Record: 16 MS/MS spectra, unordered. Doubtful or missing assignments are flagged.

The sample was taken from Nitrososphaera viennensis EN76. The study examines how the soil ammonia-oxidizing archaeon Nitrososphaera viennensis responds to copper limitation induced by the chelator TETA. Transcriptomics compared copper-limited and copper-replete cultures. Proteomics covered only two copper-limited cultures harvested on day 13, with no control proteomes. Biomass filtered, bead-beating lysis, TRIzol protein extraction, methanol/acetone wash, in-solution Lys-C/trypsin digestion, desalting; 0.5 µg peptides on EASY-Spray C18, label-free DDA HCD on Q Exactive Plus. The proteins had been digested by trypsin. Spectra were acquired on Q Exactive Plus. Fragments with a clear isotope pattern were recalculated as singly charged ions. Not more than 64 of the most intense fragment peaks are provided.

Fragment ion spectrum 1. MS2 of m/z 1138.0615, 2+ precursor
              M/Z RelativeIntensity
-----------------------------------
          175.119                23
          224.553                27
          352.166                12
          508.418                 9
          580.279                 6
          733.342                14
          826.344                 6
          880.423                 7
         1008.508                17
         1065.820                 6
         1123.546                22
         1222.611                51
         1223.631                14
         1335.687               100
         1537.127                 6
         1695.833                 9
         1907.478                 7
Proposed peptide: FGFIDDMIIVDKFSEVAGDR isolated at M+1 - 99%
Modifications: none | Monoisotopic mass: 2273.1038 Da | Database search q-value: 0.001 | Protein: 5-formaminoimidazole-4-carboxamide-1-(Beta)-D-ribofuranosyl 5'-monophosphate ligase (purP1, A0A060HJF9) | Location: 13-32
Ions assigned:
175.12	y(1)
352.17	b(3)
580.28	b(5)
733.34	y(7)
826.34	b(7)
880.42	y(8)
1008.51	y(9)
1123.55	y(10)
1222.61	y(11)
1335.69	y(12)

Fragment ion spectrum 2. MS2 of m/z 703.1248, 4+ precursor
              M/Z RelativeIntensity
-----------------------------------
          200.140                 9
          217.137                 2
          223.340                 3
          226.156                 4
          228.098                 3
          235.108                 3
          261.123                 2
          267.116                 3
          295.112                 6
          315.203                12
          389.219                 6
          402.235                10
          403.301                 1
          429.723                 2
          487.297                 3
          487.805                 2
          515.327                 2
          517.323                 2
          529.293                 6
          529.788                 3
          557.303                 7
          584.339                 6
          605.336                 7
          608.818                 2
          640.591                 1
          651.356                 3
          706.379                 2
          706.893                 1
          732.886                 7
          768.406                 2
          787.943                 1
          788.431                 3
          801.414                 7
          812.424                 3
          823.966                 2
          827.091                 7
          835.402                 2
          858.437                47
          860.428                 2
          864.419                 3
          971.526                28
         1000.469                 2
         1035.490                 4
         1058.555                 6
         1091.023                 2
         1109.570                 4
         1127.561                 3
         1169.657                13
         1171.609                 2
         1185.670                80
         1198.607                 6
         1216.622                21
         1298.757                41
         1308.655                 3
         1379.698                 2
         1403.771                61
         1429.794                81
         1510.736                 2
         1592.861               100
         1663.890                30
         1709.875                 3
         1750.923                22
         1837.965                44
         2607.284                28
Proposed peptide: KPYPVSEGISSAYMIPDRVIGTSGRK isolated at M+1 - 99%
Modifications: none | Monoisotopic mass: 2807.4640 Da | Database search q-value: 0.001 | Protein: Putative electron transfer flavoprotein, subunit alpha (etfA, A0A060HFD4) | Location: 294-319
Ions assigned:
226.16	b(2)
235.11	internal AY
261.12	internal PY
267.12	internal YM-CO
295.11	internal YM
389.22	b(3)
429.72	b(8)^2+
487.30	y(9)^2+
529.79	b(10)^2+
584.34	y(11)-H2O^2+
605.34	y(6)
608.82	b(12)^2+
706.89	y(13)-NH3^2+
788.43	y(14)-NH3^2+
801.41	b(7)
812.42	b(15)^2+
858.44	b(8)
971.53	b(9)
1058.56	b(10)
1127.56	b(11)-H2O
1185.67	y(11)
1198.61	b(12)-H2O
1216.62	b(12)
1298.76	y(12)
1379.70	b(13)
1429.79	y(13)
1510.74	b(14)
1592.86	y(14)
1663.89	y(15)
1750.92	y(16)
1837.97	y(17)

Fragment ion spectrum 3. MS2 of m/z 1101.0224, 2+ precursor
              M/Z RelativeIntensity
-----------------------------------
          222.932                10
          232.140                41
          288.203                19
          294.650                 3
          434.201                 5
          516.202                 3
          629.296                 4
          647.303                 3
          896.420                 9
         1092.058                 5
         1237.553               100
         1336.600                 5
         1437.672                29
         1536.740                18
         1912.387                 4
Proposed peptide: FSSETIVTVPEDFMAISN[Deamidated]GR - 90%
Modifications: deamidation on N18 | Monoisotopic mass: 2200.0358 Da | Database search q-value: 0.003 | Protein: Putative membrane alanyl aminopeptidase (NVIE_018390, A0A060HHL3) | Location: 155-174
Ions assigned:
232.14	y(2)
434.20	y(4)
647.30	b(6)-H2O
896.42	y(8)
1237.55	y(11)
1437.67	y(13)
1536.74	y(14)

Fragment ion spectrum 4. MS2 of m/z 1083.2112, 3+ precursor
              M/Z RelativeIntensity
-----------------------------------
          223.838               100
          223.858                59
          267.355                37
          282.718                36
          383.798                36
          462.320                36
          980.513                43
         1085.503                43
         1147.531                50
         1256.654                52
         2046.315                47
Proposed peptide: IELTAEARDGDDGSSSSSIVFGVRDNGPGIPK isolated at M+1 - 30%
Ions assigned:
1147.53	b(23)^2+
1256.65	y(12)

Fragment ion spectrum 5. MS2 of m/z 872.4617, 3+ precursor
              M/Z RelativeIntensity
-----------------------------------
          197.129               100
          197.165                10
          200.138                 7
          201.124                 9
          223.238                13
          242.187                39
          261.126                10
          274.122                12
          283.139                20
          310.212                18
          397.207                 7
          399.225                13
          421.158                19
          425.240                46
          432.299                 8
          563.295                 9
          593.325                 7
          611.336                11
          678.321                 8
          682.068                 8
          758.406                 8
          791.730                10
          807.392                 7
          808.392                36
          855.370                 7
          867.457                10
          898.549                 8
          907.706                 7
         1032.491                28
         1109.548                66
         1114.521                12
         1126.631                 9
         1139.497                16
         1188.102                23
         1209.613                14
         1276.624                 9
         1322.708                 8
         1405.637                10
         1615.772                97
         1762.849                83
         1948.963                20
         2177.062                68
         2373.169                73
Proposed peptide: IKPVIDSVFPLEEAAQAQDRMEK isolated at M+1 - 90%
Modifications: none | Monoisotopic mass: 2613.3472 Da | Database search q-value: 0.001 | Protein: Putative alcohol dehydrogenase protein (adh3, A0A060HJ48) | Location: 315-337
Ions assigned:
197.13	internal PV
242.19	b(2)
310.21	internal PVI
425.24	internal PVID
563.30	y(4)
678.32	y(5)
791.73	y(21)^3+
808.39	y(14)^2+
1032.49	y(18)^2+
1405.64	y(12)
1615.77	y(14)
1762.85	y(15)
1948.96	y(17)
2177.06	y(19)
2373.17	y(21)

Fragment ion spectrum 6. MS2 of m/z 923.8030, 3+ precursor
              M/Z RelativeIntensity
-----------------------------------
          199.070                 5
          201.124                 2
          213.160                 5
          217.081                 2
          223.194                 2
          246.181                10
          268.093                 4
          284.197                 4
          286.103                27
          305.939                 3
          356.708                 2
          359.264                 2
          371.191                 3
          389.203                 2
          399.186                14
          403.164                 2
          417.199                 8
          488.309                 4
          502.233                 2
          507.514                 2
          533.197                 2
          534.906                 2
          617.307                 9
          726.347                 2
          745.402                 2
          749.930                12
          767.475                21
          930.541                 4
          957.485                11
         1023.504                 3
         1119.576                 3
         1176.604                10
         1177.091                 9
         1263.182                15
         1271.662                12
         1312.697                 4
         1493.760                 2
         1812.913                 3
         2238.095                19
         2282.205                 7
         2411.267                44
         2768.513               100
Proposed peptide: DTSIIYDLTRLNEFEPDKPC[Carbamidomethyl]NVK isolated at M+2 - 90%
Modifications: carbamidomethylation on C20 | Monoisotopic mass: 2766.3534 Da | Protein: ORC1-type DNA replication protein (cdc6-1, A0A060HGN6) | Location: 191-213
Ions assigned:
199.07	b(2)-H2O
217.08	b(2)
246.18	y(2)
286.10	b(3)-H2O
389.20	a(4)
399.19	b(4)-H2O
417.20	b(4)
617.31	y(5)
745.40	y(6)
957.49	y(8)
2238.10	y(18)

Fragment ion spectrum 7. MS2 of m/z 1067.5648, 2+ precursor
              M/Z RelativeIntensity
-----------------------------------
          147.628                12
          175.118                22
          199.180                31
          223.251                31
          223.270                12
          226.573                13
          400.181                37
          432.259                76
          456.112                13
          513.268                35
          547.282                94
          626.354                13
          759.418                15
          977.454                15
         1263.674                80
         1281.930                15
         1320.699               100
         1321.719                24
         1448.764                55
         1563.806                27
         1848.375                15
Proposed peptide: IIGSSLDGAGPLMYLVN[Deamidated]GSIR - 90%
Modifications: deamidation on N17 | Monoisotopic mass: 2133.1140 Da | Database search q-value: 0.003 | Protein: UDP-N-acetyl-D-mannosamine dehydrogenase (NVIE_007590, A0A060HHE4) | Location: 269-289
Ions assigned:
175.12	y(1)
199.18	a(2)
432.26	y(4)
547.28	y(5)
1263.67	y(11)
1320.70	y(12)
1448.76	y(14)
1563.81	y(15)

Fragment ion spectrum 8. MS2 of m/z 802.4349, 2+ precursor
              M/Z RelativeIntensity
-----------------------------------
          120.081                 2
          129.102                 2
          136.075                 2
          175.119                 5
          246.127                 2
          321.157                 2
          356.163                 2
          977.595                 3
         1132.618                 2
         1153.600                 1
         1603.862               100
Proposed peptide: C[Pyro-carbamidomethyl]IVVGDRVVTAIYR - 40%
Ions assigned:
136.08	imm. Y
175.12	y(1)
321.16	y(2)-NH3
356.16	b(3)
977.60	y(8)
1132.62	y(10)-NH3
1153.60	b(11)
1603.86	precursor

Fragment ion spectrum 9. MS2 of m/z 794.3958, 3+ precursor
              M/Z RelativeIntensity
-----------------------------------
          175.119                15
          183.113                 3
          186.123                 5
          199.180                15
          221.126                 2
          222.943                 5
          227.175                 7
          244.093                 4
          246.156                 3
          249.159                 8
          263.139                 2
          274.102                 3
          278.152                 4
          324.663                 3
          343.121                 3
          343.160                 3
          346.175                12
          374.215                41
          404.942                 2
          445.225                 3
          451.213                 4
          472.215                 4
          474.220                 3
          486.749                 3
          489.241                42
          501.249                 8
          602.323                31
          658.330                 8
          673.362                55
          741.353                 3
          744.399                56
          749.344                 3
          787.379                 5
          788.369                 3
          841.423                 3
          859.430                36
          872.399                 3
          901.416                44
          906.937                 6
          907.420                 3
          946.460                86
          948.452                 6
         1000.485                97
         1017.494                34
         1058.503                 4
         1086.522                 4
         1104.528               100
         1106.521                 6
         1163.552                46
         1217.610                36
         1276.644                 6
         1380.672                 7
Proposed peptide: KMGGANVENVYLSASDAAIDQAR isolated at M+1 - 90%
Modifications: none | Monoisotopic mass: 2379.1489 Da | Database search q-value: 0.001 | Protein: DUF541 domain-containing protein (NVIE_006880, A0A060HH59) | Location: 310-332
Ions assigned:
175.12	y(1)
244.09	internal EN
246.16	y(2)
263.14	internal VY
274.10	internal ASD
343.16	internal NVE
374.22	y(3)
445.23	b(5)
451.21	b(9)^2+
472.22	y(4)-NH3
489.24	y(4)
602.32	y(5)
658.33	b(7)
673.36	y(6)
744.40	y(7)
787.38	b(8)
841.42	y(8)-H2O
859.43	y(8)
901.42	b(9)
946.46	y(9)
1000.49	b(10)
1017.49	y(10)
1086.52	y(11)-H2O
1104.53	y(11)
1163.55	b(11)
1217.61	y(12)
1276.64	b(12)
1380.67	y(13)

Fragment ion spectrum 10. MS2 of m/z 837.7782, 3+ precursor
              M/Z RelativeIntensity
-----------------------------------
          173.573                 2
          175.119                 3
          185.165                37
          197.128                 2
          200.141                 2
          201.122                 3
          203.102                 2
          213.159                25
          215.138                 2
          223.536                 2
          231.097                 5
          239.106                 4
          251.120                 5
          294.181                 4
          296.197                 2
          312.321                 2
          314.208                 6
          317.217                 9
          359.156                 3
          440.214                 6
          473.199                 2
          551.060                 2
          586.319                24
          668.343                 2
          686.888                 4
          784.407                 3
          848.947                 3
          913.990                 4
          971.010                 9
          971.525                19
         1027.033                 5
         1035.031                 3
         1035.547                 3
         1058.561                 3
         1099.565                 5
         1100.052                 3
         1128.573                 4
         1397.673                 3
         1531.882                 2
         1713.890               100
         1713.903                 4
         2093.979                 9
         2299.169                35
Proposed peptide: VLTEQNIPEDLRQNFKPGDAVK - 90%
Modifications: none | Monoisotopic mass: 2510.3129 Da | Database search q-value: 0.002 | Protein: Uncharacterized protein (NVIE_026610, A0A060HP96) | Location: 120-141
Ions assigned:
185.17	a(2)
197.13	internal LT-H2O
203.10	internal TE-CO
213.16	b(2)
215.14	internal LT
231.10	internal TE
296.20	b(3)-H2O
314.21	b(3)
317.22	y(3)
359.16	internal TEQ
440.21	internal PGDAV
473.20	internal TEQN
586.32	y(6)
686.89	y(12)^2+
913.99	y(16)^2+
971.01	y(17)^2+
1035.03	y(18)^2+
1099.57	y(19)^2+
1713.89	y(15)
2299.17	y(20)

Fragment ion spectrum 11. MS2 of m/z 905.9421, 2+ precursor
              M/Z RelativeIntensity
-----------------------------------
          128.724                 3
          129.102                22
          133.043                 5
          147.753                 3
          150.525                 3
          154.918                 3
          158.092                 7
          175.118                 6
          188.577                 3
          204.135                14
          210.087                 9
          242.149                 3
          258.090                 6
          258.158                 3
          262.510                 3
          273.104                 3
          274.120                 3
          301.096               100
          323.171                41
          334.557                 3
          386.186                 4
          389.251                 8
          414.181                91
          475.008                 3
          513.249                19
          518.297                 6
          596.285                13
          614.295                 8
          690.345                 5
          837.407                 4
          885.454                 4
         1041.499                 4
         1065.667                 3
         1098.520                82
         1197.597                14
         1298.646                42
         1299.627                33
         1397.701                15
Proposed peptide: [Carbamyl]-PC[Carbamidomethyl]LVTVGGFFGDEGKGK - 85%
Modifications: carbamylation on the N-terminus and carbamidomethylation on C2 | Monoisotopic mass: 1809.8720 Da | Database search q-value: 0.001 | Protein: Adenylosuccinate synthetase (purA, A0A060HL88) | Location: 2-18
Ions assigned:
129.10	y(1)-H2O
133.04	imm. C(cam)
204.14	y(2)
273.10	a(2)
274.12	internal C[Carbamidomethyl]L
301.10	b(2)
386.19	a(3)
389.25	y(4)
414.18	b(3)
513.25	b(4)
518.30	y(5)
596.29	b(5)-H2O
614.30	b(5)
690.35	y(7)
837.41	y(8)
1041.50	y(10)
1098.52	y(11)
1197.60	y(12)
1298.65	y(13)
1397.70	y(14)

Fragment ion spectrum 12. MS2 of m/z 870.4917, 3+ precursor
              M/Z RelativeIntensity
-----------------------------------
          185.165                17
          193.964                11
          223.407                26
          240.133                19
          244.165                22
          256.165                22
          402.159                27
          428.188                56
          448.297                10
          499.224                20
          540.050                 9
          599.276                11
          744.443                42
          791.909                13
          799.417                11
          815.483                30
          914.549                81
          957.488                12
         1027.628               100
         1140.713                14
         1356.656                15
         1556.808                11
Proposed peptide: [Carbamyl]-IVEKVDDIGTQDLILVALMQKPK - 35%
Ions assigned:
244.17	y(2)
256.17	b(2)
402.16	internal GTQD
744.44	y(6)
791.91	b(14)^2+
815.48	y(7)
914.55	y(8)
1027.63	y(9)
1140.71	y(10)
1356.66	b(12)

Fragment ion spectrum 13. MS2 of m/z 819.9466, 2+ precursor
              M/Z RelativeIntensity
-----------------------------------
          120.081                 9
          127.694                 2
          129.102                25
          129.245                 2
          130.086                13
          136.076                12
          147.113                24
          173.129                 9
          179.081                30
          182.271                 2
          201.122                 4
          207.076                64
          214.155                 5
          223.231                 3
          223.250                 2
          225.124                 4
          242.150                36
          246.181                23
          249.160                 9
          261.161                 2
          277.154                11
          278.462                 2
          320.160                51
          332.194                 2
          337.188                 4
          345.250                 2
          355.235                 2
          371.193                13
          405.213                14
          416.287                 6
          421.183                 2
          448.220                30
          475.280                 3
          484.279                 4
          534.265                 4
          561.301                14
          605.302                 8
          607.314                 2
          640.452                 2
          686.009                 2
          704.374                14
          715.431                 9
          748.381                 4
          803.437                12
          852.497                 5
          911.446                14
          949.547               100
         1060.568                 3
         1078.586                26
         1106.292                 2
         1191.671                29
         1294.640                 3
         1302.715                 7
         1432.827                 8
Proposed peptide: [Carbamyl]-YIQLEPHGEIAVVK - 90%
Modifications: carbamylation on the N-terminus | Monoisotopic mass: 1637.8777 Da | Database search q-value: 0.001 | Protein: 3-hydroxybutyryl-CoA dehydratase (NVIE_008340, A0A060HPB6) | Location: 6-19
Ions assigned:
129.10	y(1)-H2O
130.09	y(1)-NH3
136.08	imm. Y
147.11	y(1)
179.08	a(1)
207.08	b(1)
214.16	internal IQ-CO
242.15	internal IQ
246.18	y(2)
320.16	b(2)
345.25	y(3)
355.24	internal IQL
371.19	internal QLE
416.29	y(4)
421.18	internal EPHG
448.22	b(3)
475.28	y(9)^2+
484.28	internal IQLE
534.27	internal PHGEI
561.30	b(4)
605.30	internal PHGEIA
715.43	y(7)
852.50	y(8)
949.55	y(9)
1060.57	y(10)-H2O
1078.59	y(10)
1191.67	y(11)
1294.64	b(11)
1302.72	y(12)-NH3
1432.83	y(13)

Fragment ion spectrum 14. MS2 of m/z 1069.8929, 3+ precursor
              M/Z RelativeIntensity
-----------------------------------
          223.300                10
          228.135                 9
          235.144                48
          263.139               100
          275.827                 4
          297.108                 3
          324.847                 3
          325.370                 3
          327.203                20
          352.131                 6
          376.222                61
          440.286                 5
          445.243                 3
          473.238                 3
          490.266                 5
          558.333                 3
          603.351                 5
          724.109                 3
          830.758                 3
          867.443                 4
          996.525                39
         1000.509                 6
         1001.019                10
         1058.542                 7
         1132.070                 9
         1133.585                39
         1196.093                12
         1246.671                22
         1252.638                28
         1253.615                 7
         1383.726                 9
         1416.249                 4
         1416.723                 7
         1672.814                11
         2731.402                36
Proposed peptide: VYLVNILEFDQINNFHLHGNLFNLYR isolated at M+2 - 90%
Modifications: none | Monoisotopic mass: 3204.6509 Da | Protein: Copper-containing nitrite reductase (NVIE_000600, A0A060HF44) | Location: 261-286
Ions assigned:
228.14	internal NI
235.14	a(2)
263.14	b(2)
327.20	internal LVN
376.22	b(3)
440.29	internal LVNI
490.27	internal YLVN
996.53	y(8)
1000.51	y(16)^2+
1001.02	y(16)^2+ isotope
1133.59	y(9)
1196.09	y(19)^2+
1246.67	y(10)
1252.64	y(20)^2+
1383.73	y(11)
2731.40	y(22)

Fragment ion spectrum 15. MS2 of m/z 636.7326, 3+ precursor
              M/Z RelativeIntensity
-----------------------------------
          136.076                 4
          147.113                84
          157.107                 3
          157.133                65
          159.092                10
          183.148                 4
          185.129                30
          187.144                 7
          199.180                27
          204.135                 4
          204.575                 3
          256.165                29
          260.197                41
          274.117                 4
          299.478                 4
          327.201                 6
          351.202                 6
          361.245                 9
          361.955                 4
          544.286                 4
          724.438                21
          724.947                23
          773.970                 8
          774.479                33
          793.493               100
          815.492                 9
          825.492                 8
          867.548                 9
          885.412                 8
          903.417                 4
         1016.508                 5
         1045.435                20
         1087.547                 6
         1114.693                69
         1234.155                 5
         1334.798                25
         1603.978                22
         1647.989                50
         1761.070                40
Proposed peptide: RLPIVVDNRLTGIVTLK isolated at M+1 - 85%
Modifications: none | Monoisotopic mass: 1906.1728 Da | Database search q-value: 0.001 | Protein: Putative CBS domain-containing signal transduction (NVIE_024740, A0A060HML9) | Location: 108-124
Ions assigned:
147.11	y(1)
260.20	y(2)
361.25	y(3)
724.44	b(13)^2+
724.95	b(13)^2+ isotope
773.97	b(14)^2+
774.48	b(14)^2+ isotope
793.49	b(7)
815.49	b(15)-H2O^2+
1114.69	y(10)
1334.80	b(12)
1647.99	b(15)
1761.07	b(16)

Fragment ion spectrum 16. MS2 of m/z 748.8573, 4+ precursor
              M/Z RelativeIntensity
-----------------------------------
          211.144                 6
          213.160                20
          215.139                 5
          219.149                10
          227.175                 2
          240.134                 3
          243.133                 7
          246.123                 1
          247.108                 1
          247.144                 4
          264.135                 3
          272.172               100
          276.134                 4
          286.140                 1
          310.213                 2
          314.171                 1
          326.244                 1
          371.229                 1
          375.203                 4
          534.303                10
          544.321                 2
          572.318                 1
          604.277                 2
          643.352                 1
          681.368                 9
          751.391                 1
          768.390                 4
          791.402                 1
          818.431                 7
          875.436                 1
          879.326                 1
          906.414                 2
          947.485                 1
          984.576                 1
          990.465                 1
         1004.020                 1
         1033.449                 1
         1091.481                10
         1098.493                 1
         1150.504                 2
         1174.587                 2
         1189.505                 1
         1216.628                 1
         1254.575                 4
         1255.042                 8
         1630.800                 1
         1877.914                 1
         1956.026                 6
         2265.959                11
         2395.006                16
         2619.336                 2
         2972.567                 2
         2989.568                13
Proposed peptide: VLLEAEQC[Carbamidomethyl]AIRSWGEVC[Carbamidomethyl]DMTAGKDPR isolated at M+1 - 85%
Modifications: carbamidomethylation on C8 and carbamidomethylation on C17 | Monoisotopic mass: 2990.4048 Da | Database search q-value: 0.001 | Protein: Ferritin, Dps family protein (dps3, A0A060HM71) | Location: 125-150
Ions assigned:
213.16	b(2)
215.14	internal LE-CO
227.18	internal LL
243.13	internal LE
272.17	y(2)
286.14	internal GEV
314.17	internal LEA
326.24	b(3)
572.32	y(5)
643.35	y(6)
875.44	y(8)
990.47	y(9)
1150.50	y(10)